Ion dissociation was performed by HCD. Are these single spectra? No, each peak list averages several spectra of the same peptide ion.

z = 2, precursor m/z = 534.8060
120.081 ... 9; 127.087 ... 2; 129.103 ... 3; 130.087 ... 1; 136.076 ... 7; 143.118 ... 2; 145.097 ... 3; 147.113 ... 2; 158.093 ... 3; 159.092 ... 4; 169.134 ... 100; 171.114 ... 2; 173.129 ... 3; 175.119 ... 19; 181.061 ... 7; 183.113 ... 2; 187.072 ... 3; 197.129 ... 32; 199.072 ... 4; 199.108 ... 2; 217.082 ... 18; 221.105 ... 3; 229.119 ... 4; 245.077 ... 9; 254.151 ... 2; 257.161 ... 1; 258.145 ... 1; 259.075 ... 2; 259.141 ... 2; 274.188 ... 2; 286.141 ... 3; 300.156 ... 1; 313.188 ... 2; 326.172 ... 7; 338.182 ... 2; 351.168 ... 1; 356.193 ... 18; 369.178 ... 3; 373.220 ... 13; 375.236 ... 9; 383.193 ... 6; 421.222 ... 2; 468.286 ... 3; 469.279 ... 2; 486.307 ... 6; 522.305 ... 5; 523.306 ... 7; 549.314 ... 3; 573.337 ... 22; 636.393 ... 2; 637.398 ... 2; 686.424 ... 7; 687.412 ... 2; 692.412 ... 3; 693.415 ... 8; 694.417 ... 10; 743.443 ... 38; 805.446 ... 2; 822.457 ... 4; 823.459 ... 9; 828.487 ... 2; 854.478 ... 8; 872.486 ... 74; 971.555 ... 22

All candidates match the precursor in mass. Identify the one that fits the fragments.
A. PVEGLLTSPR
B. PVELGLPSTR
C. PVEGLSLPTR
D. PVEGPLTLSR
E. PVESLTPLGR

The answer is C. In terms of matched b and y ions, the counts are 9 for A, 7 for B, 11 for C, 9 for D and 6 for E.

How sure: secure, 99%
Interpreted peaks:
| m/z | ion |
|---|---|
| 143.118 | internal GL-CO |
| 158.093 | y1-NH3+ |
| 169.134 | a2+ |
| 171.114 | internal GL |
| 175.119 | y1+ |
| 187.072 | internal EG |
| 197.129 | b2+ |
| 199.108 | internal PT |
| 229.119 | internal VE |
| 258.145 | internal GLS |
| 259.141 | y2-NH3+ |
| 286.141 | internal VEG |
| 300.156 | internal EGL |
| 326.172 | b3+ |
| 356.193 | y3-NH3+ |
| 373.220 | y3+ |
| 383.193 | b4+ |
| 469.279 | y4-NH3+ |
| 486.307 | y4+ |
| 573.337 | y5+ |
| 686.424 | y6+ |
| 743.443 | y7+ |
| 854.478 | y8-H2O+ |
| 872.486 | y8+ |
| 971.555 | y9+ |